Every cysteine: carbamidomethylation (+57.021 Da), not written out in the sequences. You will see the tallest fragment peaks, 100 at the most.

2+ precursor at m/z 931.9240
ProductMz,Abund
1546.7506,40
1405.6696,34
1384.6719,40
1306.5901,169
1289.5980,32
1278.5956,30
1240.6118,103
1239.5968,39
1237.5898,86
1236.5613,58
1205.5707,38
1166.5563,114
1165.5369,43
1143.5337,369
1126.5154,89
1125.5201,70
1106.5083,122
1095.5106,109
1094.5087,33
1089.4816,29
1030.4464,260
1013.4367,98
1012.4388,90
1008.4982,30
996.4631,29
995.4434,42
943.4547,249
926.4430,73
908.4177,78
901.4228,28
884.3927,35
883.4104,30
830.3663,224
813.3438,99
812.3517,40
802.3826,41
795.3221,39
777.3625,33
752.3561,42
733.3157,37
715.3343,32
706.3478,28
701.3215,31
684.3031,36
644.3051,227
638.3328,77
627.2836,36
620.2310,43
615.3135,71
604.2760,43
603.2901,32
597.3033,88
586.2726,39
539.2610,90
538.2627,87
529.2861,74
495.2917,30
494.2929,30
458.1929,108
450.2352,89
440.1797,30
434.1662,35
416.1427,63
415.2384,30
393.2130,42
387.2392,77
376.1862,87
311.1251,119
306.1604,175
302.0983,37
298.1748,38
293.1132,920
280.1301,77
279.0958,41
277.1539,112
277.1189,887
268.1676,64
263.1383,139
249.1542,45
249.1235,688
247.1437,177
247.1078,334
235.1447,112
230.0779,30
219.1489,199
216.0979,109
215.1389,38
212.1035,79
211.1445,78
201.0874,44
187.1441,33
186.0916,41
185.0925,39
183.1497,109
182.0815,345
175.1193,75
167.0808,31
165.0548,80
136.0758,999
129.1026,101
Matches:
* EAPLGFNDGEIYVFEY | 99%
Theoretical neutral mass: 1861.8410 Da
Matched intensity: 42%
Bond coverage: 8 of 15
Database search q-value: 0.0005
From protein: Glycosyl hydrolase family 13 catalytic domain-containing protein (DPMN_099351, A0A9D4R7K3)
Protein positions: 609-624
Organism: Dreissena polymorpha
Order not shown by the fragments: E1-A2, P3-F6, N7-E10
Ion assignments:
| m/z | ion |
|---|---|
| 136.0758 | immonium Y |
| 182.0815 | y1 |
| 201.0874 | b2 |
| 268.1676 | int. PLG |
| 280.1301 | b3-H2O |
| 293.1132 | y2-H2O |
| 302.0983 | int. DGE |
| 311.1251 | y2 |
| 376.1862 | int. VFE |
| 393.2130 | b4-H2O |
| 416.1427 | int. NDGE |
| 434.1662 | int. GFND |
| 440.1797 | y3-H2O |
| 450.2352 | b5-H2O |
| 458.1929 | y3 |
| 597.3033 | b6-H2O |
| 615.3135 | b6 |
| 644.3051 | int. PLGFND |
| 884.3927 | b9-NH3 |
| 1012.4388 | b10-H2O |
| 1013.4367 | b10-NH3 |
| 1030.4464 | b10 |
| 1125.5201 | b11-H2O |
| 1126.5154 | b11-NH3 |
| 1143.5337 | b11 |
| 1278.5956 | a12 |
| 1306.5901 | b12 |
| 1405.6696 | b13 |

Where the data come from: Source organism: Dreissena polymorpha. The sample was digested using trypsin. Analysis was carried out on Q Exactive.